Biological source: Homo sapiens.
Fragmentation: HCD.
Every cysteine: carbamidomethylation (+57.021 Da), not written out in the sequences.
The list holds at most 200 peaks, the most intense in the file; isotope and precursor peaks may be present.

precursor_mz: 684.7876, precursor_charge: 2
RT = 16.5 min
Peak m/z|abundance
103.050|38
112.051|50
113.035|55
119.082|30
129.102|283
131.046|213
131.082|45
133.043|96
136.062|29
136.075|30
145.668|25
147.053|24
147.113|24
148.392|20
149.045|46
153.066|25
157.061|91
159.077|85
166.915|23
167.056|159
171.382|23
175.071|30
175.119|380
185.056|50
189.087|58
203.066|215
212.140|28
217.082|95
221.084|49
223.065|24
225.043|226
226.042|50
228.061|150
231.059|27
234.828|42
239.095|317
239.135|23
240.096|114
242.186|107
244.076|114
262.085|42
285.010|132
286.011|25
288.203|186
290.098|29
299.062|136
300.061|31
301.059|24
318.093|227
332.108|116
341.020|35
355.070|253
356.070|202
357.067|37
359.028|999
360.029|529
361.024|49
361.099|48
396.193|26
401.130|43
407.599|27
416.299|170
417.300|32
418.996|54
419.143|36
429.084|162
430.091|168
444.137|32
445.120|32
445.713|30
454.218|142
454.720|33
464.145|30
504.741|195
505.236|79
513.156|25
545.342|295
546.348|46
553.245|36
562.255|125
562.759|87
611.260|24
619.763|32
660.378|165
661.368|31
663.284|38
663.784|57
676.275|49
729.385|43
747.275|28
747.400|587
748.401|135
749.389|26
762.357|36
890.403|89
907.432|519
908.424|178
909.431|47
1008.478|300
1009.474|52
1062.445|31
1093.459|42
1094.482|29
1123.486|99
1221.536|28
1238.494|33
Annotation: 175.119 is y1+, 288.203 is y2+, 416.299 is y3+, 545.342 is y4+, 747.400 is y6+, 907.432 is y7+, 454.218 is y7++, 1008.478 is y8+, 504.741 is y8++, 562.255 is y9++, 619.763 is y10++, 131.046 is b1+, 361.099 is b3+, 729.385 is y6-H2O+, 890.403 is y7-NH3+, 553.245 is y9-H2O++, 611.260 is y10-NH3++, 228.061 is b2-H2O+, 444.137 is b4-H2O+, 103.050 is a1+, 676.275 is precursor-NH3++, 332.108 is internal DDT, 464.145 is internal DTCS, 133.043 is C(cam) immonium, 417.300 is y3+ iso1, 454.720 is y7++ iso1, 546.348 is y4+ iso1, 562.759 is y9++ iso1, 748.401 is y6+ iso1, 1009.474 is y8+ iso1
Assignment: (carb)-SDDTCSDEKIR, probability 99%
Modifications: carbamylation on the N-terminus
Formula: C51H85N17O25S
Calculated monoisotopic mass: 1367.5623 Da
Precursor mass error: -1.2 ppm
Intensity explained: 38%
Cleavages seen: 9 of 10
Protein match: Transitional endoplasmic reticulum ATPase (VCP, P55072)
Residues: 73-83